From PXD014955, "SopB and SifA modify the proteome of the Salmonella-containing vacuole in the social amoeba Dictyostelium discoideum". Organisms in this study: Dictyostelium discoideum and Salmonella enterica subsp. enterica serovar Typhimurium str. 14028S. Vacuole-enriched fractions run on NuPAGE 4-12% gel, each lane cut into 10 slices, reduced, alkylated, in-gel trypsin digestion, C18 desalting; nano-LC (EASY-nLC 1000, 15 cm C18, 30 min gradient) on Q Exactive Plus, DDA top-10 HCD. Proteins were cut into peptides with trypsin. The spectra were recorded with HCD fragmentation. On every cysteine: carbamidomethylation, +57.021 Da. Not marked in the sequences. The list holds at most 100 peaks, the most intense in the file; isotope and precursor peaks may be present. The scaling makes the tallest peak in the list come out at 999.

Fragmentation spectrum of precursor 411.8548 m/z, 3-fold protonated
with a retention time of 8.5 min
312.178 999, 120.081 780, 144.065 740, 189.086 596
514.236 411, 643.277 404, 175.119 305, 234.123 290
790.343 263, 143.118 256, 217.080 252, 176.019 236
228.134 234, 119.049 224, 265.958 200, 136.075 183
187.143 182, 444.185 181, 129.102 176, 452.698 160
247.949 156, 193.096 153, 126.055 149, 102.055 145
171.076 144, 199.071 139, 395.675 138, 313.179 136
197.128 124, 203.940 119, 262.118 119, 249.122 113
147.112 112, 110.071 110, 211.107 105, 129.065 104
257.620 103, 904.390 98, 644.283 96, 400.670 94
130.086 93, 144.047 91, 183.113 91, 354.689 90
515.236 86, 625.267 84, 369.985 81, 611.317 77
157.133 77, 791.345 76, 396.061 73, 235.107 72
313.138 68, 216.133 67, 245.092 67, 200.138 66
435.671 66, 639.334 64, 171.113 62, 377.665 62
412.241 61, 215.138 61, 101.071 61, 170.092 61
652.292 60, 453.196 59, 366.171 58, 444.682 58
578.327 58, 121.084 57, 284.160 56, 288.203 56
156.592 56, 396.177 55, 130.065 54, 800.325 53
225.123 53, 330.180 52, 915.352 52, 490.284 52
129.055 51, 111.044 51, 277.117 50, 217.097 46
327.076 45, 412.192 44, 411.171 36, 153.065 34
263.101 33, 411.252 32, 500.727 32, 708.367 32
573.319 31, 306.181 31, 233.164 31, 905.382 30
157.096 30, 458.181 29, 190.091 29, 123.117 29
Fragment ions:
175.12,y1+ +R
312.18,y2+ +H
156.59,y2++
514.24,y4+ +SD
257.62,y4++
643.28,y5+ +E
790.34,y6+ +F
395.68,y6++
904.39,y7+ +N
452.70,y7++
217.08,b2+ +DT
625.27,y5-H2O+
313.14,y5-H2O++
444.19,y7-NH3++
500.73,y8-NH3++
199.07,b2-H2O+
189.09,a2+
187.14,int(TL-CO)
197.13,int(TL-H2O)
200.14,int(LN-CO)
215.14,int(TL)
228.13,int(LN)
234.12,int(NF-CO)
249.12,int(FE-CO)
262.12,int(NF)
277.12,int(FE)
102.06,imm E
110.07,imm H
120.08,imm F
121.08,imm F iso1
190.09,a2+ iso1
313.18,y2+ iso1
396.18,y6++ iso1
444.68,y7-NH3++ iso1
453.20,y7++ iso1
515.24,y4+ iso1
644.28,y5+ iso1
791.35,y6+ iso1
Shortlist:
- DTLNFESDHR (prob. 99%)
Mods: none | Molecular formula: C51H76N16O20 | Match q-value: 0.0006 | Protein match: J domain-containing protein (dnajc13, Q54LZ3) | Location: 89-98 | Species: Dictyostelium discoideum | Residues whose order the peaks leave open: D1-T2, S7-D8